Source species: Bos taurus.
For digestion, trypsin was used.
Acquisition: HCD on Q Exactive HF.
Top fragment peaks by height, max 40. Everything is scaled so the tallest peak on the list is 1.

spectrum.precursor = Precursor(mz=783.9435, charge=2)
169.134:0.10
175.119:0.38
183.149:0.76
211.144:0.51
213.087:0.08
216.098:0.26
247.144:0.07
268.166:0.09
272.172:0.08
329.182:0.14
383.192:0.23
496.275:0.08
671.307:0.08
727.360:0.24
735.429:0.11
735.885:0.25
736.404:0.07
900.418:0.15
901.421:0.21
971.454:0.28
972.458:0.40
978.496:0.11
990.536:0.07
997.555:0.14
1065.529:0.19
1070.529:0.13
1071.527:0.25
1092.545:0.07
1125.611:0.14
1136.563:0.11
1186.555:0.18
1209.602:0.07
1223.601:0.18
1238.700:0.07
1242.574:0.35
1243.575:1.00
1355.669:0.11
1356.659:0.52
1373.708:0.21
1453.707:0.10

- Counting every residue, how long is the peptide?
  Residue count: 13.

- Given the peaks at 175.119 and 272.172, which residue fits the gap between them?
  The residue mass of proline (P) is 97.053, which matches the gap of 97.053.

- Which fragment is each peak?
  175.119 y1 | 272.172 y2 | 735.429 y6 | 997.555 y8 | 1125.611 y9 | 1238.700 y10 | 216.098 b2 | 329.182 b3

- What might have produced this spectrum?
  SQLLQYVHNLVPR
Probability correct: 0.99

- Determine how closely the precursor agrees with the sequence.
  The theoretical value, m/z 783.9412, yields a relative error of +3.0 ppm.

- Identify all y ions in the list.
  y1, y2, y6, y8, y9 and y10.

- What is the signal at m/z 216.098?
  m/z 216.098 represents b2, namely the first 2 residues (SQ), charge 1+.